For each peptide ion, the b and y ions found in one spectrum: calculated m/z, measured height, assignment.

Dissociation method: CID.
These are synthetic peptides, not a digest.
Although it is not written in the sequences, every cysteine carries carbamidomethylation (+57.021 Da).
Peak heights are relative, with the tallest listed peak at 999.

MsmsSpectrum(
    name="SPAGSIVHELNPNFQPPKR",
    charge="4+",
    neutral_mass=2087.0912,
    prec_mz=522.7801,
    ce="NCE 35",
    m_z=np.array([152.111,166.445,175.119,185.092,209.131,249.163,256.129,258.154,296.168,303.214,313.151,313.193,328.519,366.533,375.201,386.727,400.183,400.267,404.228,439.722,443.748,447.242,492.275,492.928,496.264,497.319,513.267,549.296,553.285,563.646,592.657,605.838,611.664,625.378,638.667,658.833,670.359,732.367,738.889,749.394,772.446,788.423,796.397,844.923,878.437,886.489,888.481,893.450,952.510,957.497,983.542,991.521,1097.585,1105.564,1202.616]),
    I=np.array([2,10,37,131,10,82,80,10,20,12,55,55,168,27,82,39,82,82,16,172,61,50,319,382,140,885,40,150,239,86,223,235,999,274,30,272,185,100,115,47,53,27,39,5,14,5,12,21,2,2,19,14,3,36,1]),
    ann=["y2++","y4+++","y1+","b2+","y5+++","y4++","b3+","y6+++","y7+++","y2+","b4+","y5++","y8+++","y9+++","b8++","y6++","b5+","y3+","y10+++","b9++","y7++","y11+++","y8++","y12+++","b10++","y4+","b6+","y9++","b11++","y14+++","y15+++","y10++","y16+++","y5+","b18+++","b13++","y11++","b14++","y12++","b8+","y6+","y13++","b15++","b16++","b9+","y7+","y15++","b17++","y17++","b18++","y8+","b10+","y9+","b11+","b12+"]
)

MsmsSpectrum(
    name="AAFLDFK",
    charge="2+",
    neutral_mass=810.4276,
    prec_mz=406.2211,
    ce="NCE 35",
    m_z=np.array([143.081,147.113,290.150,294.181,335.184,370.703,409.208,518.261,522.292,669.361,740.398]),
    I=np.array([257,10,145,291,554,30,44,177,327,999,65]),
    ann=["b2+","y1+","b3+","y2+","y5++","y6++","y3+","b5+","y4+","y5+","y6+"]
)

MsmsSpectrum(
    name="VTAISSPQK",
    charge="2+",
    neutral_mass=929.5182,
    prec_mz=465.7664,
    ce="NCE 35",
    m_z=np.array([147.113,201.123,272.160,273.648,275.171,330.190,365.708,372.224,385.245,416.232,459.256,472.277,546.288,559.309,656.361,659.372,730.409,784.420,831.457]),
    I=np.array([12,285,50,1,6,2,42,43,217,49,217,12,552,22,2,267,999,52,75]),
    ann=["y1+","b2+","b3+","y5++","y2+","y6++","y7++","y3+","b4+","y8++","y4+","b5+","y5+","b6+","b7+","y6+","y7+","b8+","y8+"]
)

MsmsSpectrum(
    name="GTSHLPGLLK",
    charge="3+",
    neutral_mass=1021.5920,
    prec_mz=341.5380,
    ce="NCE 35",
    m_z=np.array([147.113,159.076,187.144,192.087,246.108,248.629,260.197,264.181,297.156,320.723,325.666,373.281,382.208,383.167,389.253,430.302,432.769,438.751,483.293,496.251,527.355,593.304,640.439,650.326,763.410]),
    I=np.array([18,157,14,1,1,21,22,176,65,56,18,32,14,22,29,83,999,10,23,45,90,1,9,5,2]),
    ann=["y1+","b2+","y3++","b4++","b3+","b5++","y2+","y5++","b6++","y6++","b7++","y3+","b8++","b4+","y7++","y4+","y8++","b9++","y9++","b5+","y5+","b6+","y6+","b7+","b8+"]
)

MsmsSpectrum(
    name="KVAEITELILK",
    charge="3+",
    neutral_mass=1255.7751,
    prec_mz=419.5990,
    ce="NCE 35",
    m_z=np.array([147.113,150.108,187.144,228.171,243.686,260.197,271.171,299.208,308.207,321.695,358.731,373.281,386.216,415.273,428.250,442.758,479.795,486.365,499.300,515.313,541.334,555.842,564.847,615.408,642.382,716.455,771.425,829.539,884.509,958.582,997.593]),
    I=np.array([130,2,215,16,108,240,90,109,160,775,999,351,156,12,517,291,21,426,426,51,769,494,80,703,109,490,104,8,43,2,28]),
    ann=["y1+","b3++","y3++","b2+","y4++","y2+","b5++","b3+","y5++","b6++","y6++","y3+","b7++","y7++","b4+","b8++","y8++","y4+","b9++","y9++","b5+","b10++","y10++","y5+","b6+","y6+","b7+","y7+","b8+","y8+","b9+"]
)

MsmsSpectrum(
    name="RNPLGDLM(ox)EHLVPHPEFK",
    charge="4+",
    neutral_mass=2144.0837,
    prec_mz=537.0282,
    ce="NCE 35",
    m_z=np.array([184.606,212.116,241.148,252.134,260.642,269.658,271.151,285.157,294.181,327.172,329.171,368.538,377.698,383.714,411.552,423.224,427.232,431.552,457.232,460.564,464.575,481.288,483.774,496.926,498.259,520.277,536.601,538.310,542.612,552.303,555.608,590.282,593.303,616.825,625.654,646.824,653.337,663.668,667.000,690.342,696.359,744.885,746.884,754.388,766.421,804.398,813.414,832.909,853.457,889.451,913.456,926.462,937.977,966.541,1042.499,1103.600,1179.557,1232.642,1292.642,1391.710]),
    I=np.array([26,14,27,11,271,12,217,11,296,19,41,164,169,50,31,113,53,38,80,114,61,96,44,30,591,999,1,2,75,131,68,206,26,166,165,172,599,77,197,272,765,151,75,255,113,86,297,616,60,51,24,21,6,29,19,6,2,3,4,17]),
    ann=["b3++","y3++","b4++","y6+++","y4++","b5++","b2+","y7+++","y2+","b6++","y5++","y9+++","y6++","b7++","y10+++","y3+","y7++","b11+++","b8++","y11+++","b12+++","b4+","y8++","b13+++","y12+++","y4+","y13+++","b5+","b14+++","y9++","y14+++","b10++","y15+++","y10++","y16+++","b11++","b6+","y17+++","b17+++","y11++","b12++","b13++","y12++","y6+","b7+","y13++","b14++","y14++","y7+","y15++","b8+","b16++","y16++","y8+","b9+","y9+","b10+","y10+","b11+","b12+"]
)

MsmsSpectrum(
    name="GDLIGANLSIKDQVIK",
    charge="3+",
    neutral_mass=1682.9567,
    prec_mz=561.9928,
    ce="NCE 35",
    m_z=np.array([173.056,180.136,244.166,260.197,286.140,301.679,359.265,365.727,399.224,422.269,456.245,465.785,487.324,522.327,527.282,579.348,599.327,602.351,614.867,641.325,643.377,663.357,699.919,712.891,730.446,754.409,756.461,769.433,841.441,843.530,930.562,954.525,1043.646,1082.620,1157.689,1197.647,1228.726,1285.747,1424.774]),
    I=np.array([9,1,2,4,343,2,4,7,320,15,46,30,15,14,32,37,4,13,139,3,999,3,898,12,10,10,159,51,7,4,3,3,1,1,1,1,1,1,1]),
    ann=["b2+","y3++","y4++","y2+","b3+","y5++","y3+","y6++","b4+","y7++","b5+","y8++","y4+","y9++","b6+","y10++","b12++","y5+","y11++","b7+","y12++","b13++","y13++","b14++","y6+","b8+","y14++","b15++","b9+","y7+","y8+","b10+","y9+","b11+","y10+","b12+","y11+","y12+","b14+"]
)

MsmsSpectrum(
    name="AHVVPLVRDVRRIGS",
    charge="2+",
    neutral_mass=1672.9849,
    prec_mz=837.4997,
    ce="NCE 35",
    m_z=np.array([276.155,308.172,407.240,432.257,479.781,494.290,504.293,529.315,588.358,617.377,634.383,683.917,687.426,699.926,716.445,733.452,756.468,784.978,802.453,872.547,958.554,987.573,1057.623,1086.642,1170.707,1242.743,1267.759,1366.828,1465.896]),
    I=np.array([5,105,74,116,15,3,10,7,21,72,51,46,389,54,66,96,59,999,179,131,17,679,7,18,6,60,31,4,2]),
    ann=["y3+","b3+","b4+","y4+","y8++","b9++","b5+","y9++","y5+","b6+","y11++","y12++","y6+","b12++","b7+","y13++","b13++","b14++","y7+","b8+","y8+","b9+","y9+","b10+","y10+","b11+","y11+","y12+","y13+"]
)

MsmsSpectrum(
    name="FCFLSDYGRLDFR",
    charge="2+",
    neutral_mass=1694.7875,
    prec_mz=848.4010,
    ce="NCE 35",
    m_z=np.array([308.106,322.187,382.214,437.214,455.175,463.746,550.298,568.259,573.755,621.317,630.298,655.291,687.811,694.852,706.399,763.421,770.318,774.867,926.484,933.381,990.403,1041.511,1128.543,1146.504,1241.627,1259.588,1374.615,1388.696,1521.683]),
    I=np.array([24,694,3,14,45,67,18,23,7,10,6,7,4,16,8,24,91,16,248,5,5,5,7,23,6,10,999,5,18]),
    ann=["b2+","y2+","y6++","y3+","b3+","y7++","y4+","b4+","b9++","y10++","b10++","b5+","b11++","y11++","y5+","y6+","b6+","y12++","y7+","b7+","b8+","y8+","y9+","b9+","y10+","b10+","b11+","y11+","b12+"]
)

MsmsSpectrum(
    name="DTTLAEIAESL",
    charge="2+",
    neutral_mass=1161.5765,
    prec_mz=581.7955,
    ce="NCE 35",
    m_z=np.array([217.082,219.134,318.130,348.177,419.214,431.214,502.251,532.298,631.293,661.340,732.377,744.377,815.415,845.461,944.457,946.509,1031.489]),
    I=np.array([10,200,8,106,474,57,500,999,896,379,131,780,171,27,298,20,103]),
    ann=["b2+","y2+","b3+","y3+","y4+","b4+","b5+","y5+","b6+","y6+","y7+","b7+","b8+","y8+","b9+","y9+","b10+"]
)

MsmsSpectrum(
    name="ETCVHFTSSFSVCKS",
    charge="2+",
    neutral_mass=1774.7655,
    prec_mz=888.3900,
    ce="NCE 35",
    m_z=np.array([391.128,394.175,438.189,451.208,490.197,493.244,525.221,575.266,580.276,627.255,642.272,643.795,693.330,727.344,771.821,773.345,774.324,814.376,823.869,835.869,875.372,901.408,962.404,1002.456,1049.436,1149.525,1196.504,1283.536,1286.583,1382.604,1385.652,1542.635,1545.682]),
    I=np.array([115,481,106,17,81,110,50,25,364,418,140,187,135,233,124,567,482,260,362,331,304,244,79,994,140,909,255,199,999,512,111,379,19]),
    ann=["b3+","y3+","b7++","y8++","b4+","y4+","b9++","y10++","y5+","b5+","b11++","y11++","y12++","y6+","b13++","y13++","b6+","y7+","y14++","b14++","b7+","y8+","b8+","y9+","b9+","y10+","b10+","b11+","y11+","b12+","y12+","b13+","y13+"]
)